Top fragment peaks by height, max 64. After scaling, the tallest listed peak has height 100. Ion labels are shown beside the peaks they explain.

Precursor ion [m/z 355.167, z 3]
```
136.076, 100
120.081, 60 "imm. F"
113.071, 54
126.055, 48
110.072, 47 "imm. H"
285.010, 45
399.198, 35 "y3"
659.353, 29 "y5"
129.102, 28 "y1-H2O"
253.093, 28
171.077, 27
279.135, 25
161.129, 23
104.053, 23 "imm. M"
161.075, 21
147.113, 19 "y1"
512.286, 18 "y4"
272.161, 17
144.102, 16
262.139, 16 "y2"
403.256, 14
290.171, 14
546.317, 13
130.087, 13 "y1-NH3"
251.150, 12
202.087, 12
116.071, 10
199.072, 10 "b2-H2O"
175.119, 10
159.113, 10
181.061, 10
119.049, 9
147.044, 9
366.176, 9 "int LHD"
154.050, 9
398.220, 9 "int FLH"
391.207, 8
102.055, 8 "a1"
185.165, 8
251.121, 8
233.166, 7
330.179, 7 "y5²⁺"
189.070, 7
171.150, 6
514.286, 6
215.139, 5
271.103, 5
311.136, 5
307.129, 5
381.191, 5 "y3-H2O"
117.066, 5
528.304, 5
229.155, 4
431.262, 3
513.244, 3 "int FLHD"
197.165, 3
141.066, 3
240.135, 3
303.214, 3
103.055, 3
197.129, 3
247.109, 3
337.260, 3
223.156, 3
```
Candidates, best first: {"ESGMFLHDK": 0.99}
Elemental formula: C46H70N12O15S | Matched intensity: 34% | Bond coverage: 5 of 8 | Source protein: tRNA hydroxylation protein P2 (trhP2, O32035) | Position in protein: 196-204 | Taxon: Bacillus subtilis | Neutral mass: 1062.479 Da

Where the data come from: The sample is from Bacillus subtilis subsp. subtilis str. 168. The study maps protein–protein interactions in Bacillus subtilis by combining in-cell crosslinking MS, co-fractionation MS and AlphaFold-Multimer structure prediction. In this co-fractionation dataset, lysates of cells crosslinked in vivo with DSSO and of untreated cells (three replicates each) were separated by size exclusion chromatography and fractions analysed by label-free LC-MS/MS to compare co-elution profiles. Sample conditions: strain: 168. The digest was prepared with trypsin. Tandem mass spectra were obtained on Q Exactive.